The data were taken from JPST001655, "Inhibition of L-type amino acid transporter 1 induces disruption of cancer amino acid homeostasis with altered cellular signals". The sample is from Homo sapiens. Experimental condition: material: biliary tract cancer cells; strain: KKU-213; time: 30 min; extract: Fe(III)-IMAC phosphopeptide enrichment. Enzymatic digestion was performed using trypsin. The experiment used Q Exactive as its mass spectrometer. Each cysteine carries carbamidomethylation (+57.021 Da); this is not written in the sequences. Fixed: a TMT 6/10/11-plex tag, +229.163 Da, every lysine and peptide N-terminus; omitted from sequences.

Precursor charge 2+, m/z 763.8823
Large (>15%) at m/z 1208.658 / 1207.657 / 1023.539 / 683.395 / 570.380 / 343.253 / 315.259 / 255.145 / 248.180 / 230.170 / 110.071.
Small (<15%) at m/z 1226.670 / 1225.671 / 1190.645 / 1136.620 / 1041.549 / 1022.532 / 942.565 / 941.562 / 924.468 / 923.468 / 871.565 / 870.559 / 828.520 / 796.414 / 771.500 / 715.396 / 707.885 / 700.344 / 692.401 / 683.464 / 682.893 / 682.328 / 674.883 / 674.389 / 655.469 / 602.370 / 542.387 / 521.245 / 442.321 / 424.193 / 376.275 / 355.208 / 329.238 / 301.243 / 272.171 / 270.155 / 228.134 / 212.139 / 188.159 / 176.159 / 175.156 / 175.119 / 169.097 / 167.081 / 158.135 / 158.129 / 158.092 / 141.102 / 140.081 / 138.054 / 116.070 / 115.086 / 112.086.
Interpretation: IVQISGNS[Phospho]M[Oxidation]PR (0.80); alternatively IVQIS[Phospho]GNSM[Oxidation]PR (0.20)
Protein match: SAFB-like transcription modulator (SLTM, Q9NWH9)
Residues: 1007-1017
Precursor neutral mass: 1525.750 Da
Fragment ions for the leading candidate:
230.170	cleaved tag
343.253	b1
315.259	a1
570.380	b3
255.145	y2-NH3
442.321	b2
272.171	y2
175.119	y1
683.464	b4
158.092	y1-NH3
112.086	imm R-NH3
355.208	y3-CH4SO
941.562	b7
542.387	a3
655.469	a4